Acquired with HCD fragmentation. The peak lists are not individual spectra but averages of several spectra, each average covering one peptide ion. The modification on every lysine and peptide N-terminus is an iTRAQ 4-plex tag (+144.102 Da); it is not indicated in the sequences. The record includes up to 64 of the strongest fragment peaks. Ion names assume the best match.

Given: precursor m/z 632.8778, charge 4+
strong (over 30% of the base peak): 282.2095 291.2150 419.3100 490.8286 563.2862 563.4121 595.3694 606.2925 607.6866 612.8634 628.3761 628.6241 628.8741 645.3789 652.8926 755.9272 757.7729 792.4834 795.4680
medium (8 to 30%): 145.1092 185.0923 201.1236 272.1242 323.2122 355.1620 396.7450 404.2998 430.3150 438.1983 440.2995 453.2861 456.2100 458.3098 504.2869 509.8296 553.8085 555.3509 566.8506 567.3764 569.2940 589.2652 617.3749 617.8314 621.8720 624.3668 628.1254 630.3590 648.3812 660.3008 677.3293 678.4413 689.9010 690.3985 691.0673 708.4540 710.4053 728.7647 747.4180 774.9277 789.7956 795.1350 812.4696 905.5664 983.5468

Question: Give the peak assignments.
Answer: y1 +K 291.22, y2 +K 563.41, y2 2+ 282.21, y3 +D 678.44, y4 +N 792.48, y4 2+ 396.75, y5 +L 905.57, y5 2+ 453.29, y6 2+ +L 509.83, y7 2+ +N 566.85, y8 2+ +T 617.37, y9 2+ +A 652.89, y10 2+ +D 710.41, y11 2+ +E 774.93, y12 3+ +K 607.69, y13 3+ +L 645.38, y14 3+ +H 691.07, y15 3+ +L 728.76, y16 3+ +S 757.77, b3 +ISL 458.31, b4 +H 595.37, b5 +L 708.45, b6 2+ +K 490.83, b7 2+ +E 555.35, b8 2+ +D 612.86, b9 2+ +A 648.38, b11 2+ +TN 755.93, b11 3+ 504.29, b12 2+ +L 812.47, b15 2+ +LND 983.55, b3-H2O 440.30, b10-H2O 2+ 689.90, b10-NH3 2+ 690.40, b11-NH3 2+ 747.42, a3 430.32, a4 567.38, p-H2O 4+ 628.38, p-NH3 4+ 628.62, int. SL 201.12, int. LKED 630.36, whole tag 145.11, p-NH3 4+ isotope 628.87

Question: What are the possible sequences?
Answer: {"ISLHLKEDATNLLNDKK": "99%"}

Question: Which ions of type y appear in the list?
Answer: y1, y2, y3, y4, y5, y6, y7, y8, y9, y10, y11, y12, y13, y14, y15 and y16.